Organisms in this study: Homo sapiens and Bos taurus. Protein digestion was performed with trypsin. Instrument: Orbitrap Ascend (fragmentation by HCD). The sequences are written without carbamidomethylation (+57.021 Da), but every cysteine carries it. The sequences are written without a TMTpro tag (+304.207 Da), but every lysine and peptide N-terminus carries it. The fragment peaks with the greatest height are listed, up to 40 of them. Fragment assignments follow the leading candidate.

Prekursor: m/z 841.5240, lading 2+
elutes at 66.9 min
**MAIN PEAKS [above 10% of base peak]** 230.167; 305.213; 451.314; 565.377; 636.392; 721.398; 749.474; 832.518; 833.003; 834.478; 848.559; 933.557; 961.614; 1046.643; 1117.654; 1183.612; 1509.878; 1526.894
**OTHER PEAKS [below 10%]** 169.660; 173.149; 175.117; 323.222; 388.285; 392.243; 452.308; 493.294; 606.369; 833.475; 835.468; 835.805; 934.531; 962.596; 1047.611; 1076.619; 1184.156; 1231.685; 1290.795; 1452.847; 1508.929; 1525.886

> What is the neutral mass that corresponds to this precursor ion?
1681.033 Da, from (m/z − 1.00728) × 2.

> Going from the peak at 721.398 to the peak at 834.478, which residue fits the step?
The residue matching the gap of 113.080 is leucine or isoleucine (L/I), residue mass 113.084.

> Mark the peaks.
y1	451.314
y3	636.392
y4	749.474
y5	848.559
y6	961.614
y9	1290.795
b1	392.243
b2	493.294
b3	606.369
b4	721.398
b5	834.478
b6	933.557
b7	1046.643
b8	1117.654
p-H2O 2+	832.518
p-NH3 2+	833.003
tag ion	305.213

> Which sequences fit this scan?
#1 STLDIVLANK	90%

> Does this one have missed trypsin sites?
None were missed.